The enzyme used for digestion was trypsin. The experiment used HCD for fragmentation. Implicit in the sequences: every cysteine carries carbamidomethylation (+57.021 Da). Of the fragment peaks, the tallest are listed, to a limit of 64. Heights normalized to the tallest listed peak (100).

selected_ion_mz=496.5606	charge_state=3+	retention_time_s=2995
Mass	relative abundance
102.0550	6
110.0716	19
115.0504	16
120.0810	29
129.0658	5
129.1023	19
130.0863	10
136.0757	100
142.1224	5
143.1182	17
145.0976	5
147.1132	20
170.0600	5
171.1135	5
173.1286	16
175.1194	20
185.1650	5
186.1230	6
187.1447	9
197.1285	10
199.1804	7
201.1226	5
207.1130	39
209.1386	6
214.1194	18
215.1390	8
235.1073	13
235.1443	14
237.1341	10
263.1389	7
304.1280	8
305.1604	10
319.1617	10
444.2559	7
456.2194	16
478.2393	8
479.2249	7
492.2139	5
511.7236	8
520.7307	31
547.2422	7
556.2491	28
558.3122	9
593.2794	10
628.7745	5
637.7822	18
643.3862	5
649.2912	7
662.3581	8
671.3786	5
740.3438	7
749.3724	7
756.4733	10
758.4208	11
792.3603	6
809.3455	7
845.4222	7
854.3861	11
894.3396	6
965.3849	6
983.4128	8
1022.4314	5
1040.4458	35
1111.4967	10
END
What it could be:
1. (carb)-AVYAGENFHHGDK, probability 80%
Fragment matches: 102.0550 is immonium E, 110.0716 is immonium H, 115.0504 is b1, 120.0810 is immonium F, 129.0658 is int. AG, 129.1023 is y1-H2O, 130.0863 is y1-NH3, 136.0757 is immonium Y, 147.1132 is y1, 186.1230 is a2, 207.1130 is int. YA-CO, 214.1194 is b2, 235.1073 is int. YA, 235.1443 is int. VY-CO, 263.1389 is int. VY, 319.1617 is y3, 456.2194 is y4, 492.2139 is y8++, 511.7236 is y9-H2O++, 520.7307 is y9++, 547.2422 is y10-H2O++, 556.2491 is y10++, 593.2794 is y5, 628.7745 is y11-H2O++, 637.7822 is y11++, 740.3438 is y6, 854.3861 is y7, 1022.4314 is y9-H2O, 1040.4458 is y9, 1111.4967 is y10